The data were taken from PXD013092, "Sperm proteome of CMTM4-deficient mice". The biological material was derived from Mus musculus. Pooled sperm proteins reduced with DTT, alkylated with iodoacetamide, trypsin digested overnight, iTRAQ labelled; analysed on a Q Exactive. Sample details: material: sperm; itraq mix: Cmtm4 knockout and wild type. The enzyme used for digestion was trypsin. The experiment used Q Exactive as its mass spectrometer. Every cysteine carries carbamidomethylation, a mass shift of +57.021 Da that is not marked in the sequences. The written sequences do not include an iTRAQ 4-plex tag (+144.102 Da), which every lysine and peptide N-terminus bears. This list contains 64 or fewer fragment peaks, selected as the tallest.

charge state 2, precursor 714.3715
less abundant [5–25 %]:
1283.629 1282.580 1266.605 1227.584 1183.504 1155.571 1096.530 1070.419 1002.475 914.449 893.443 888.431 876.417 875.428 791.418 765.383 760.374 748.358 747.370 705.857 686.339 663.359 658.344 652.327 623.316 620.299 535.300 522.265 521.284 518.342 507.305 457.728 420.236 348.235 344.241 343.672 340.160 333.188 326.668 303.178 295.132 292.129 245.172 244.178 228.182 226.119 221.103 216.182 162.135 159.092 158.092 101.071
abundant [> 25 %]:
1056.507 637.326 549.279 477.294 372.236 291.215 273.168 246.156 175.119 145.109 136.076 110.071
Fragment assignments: 291.215 (y(1) +K), 477.294 (y(2) +W), 637.326 (y(3) +C), 765.383 (y(4) +Q), 893.443 (y(5) +Q), 1056.507 (y(6) +Y), 1155.571 (y(7) +V), 273.168 (b(1) +Q), 372.236 (b(2) +V), 535.300 (b(3) +Y), 663.359 (b(4) +Q), 791.418 (b(5) +Q), 620.299 (y(3)-NH3), 747.370 (y(4)-H2O), 748.358 (y(4)-NH3), 876.417 (y(5)-NH3), 245.172 (a(1)), 344.241 (a(2)), 507.305 (a(3)), 705.857 (p-NH3++), 292.129 (int(YQ)), 101.071 (imm(Q)), 136.076 (imm(Y)), 159.092 (imm(W)), 145.109 (whole tag)
What it could be: {"QVYQQCWK": "99%"}
Formula: C59[13C]6H98N16[15N]2O16S
Error: +0.9 ppm
Share of listed intensity explained: 58%
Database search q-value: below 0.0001
Protein match: CD59B glycoprotein (Cd59b, P58019)
Protein's organism: Mus musculus
Neutral mass: 1426.728 Da